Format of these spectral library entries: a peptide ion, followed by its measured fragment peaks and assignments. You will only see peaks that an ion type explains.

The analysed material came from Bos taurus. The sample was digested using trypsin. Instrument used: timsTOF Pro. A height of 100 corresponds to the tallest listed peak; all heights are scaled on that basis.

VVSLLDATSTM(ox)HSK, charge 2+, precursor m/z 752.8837
199.148=14.3 b2
286.173=17.3 b3
381.249=11.3 b4-18
497.225=23.9 y9(2+)
518.238=9.5 y4
553.761=12.8 y10(2+)
601.291=7.0 y11-18(2+)
653.815=45.1 y12(2+)
654.316=54.6 y12(2+) iso1
706.320=40.1 y6
744.375=27.6 precursor-17(2+)
807.362=70.4 y7
878.403=34.7 y8
993.424=100.0 y9
1042.514=14.1 y10-64
1106.519=29.5 y10
1242.625=7.4 y12-64
1504.759=64.6 precursor
Probability: 99%

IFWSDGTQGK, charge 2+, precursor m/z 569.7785
233.165=8.3 a2
274.117=2.8 int. WS
315.160=5.6 y3-17
402.160=2.8 int. DGTQ
433.237=3.0 y4
472.241=2.8 y5-18
490.259=27.2 y5
605.280=32.7 y6
631.292=3.4 b5-18
674.301=17.2 y7-18
692.312=95.6 y7
860.374=18.2 y8-18
861.374=22.8 y8-17
878.393=100.0 y8
1025.463=22.3 y9
Probability: 99%

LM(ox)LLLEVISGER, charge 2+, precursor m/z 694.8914
261.125=36.0 b2
304.160=5.3 y2
356.217=5.3 int. LLE
374.208=33.5 b3
448.214=14.7 y4
459.300=8.6 a4
487.292=27.8 b4
543.281=8.5 y5-18
561.301=29.2 y5
564.835=6.2 y10(2+)
572.378=9.0 a5
600.373=15.2 b5
660.358=49.7 y6
729.420=10.8 b6
789.403=62.7 y7
828.476=9.9 b7
902.492=100.0 y8
1015.568=23.8 y9
1128.649=30.1 y10
Probability: 99%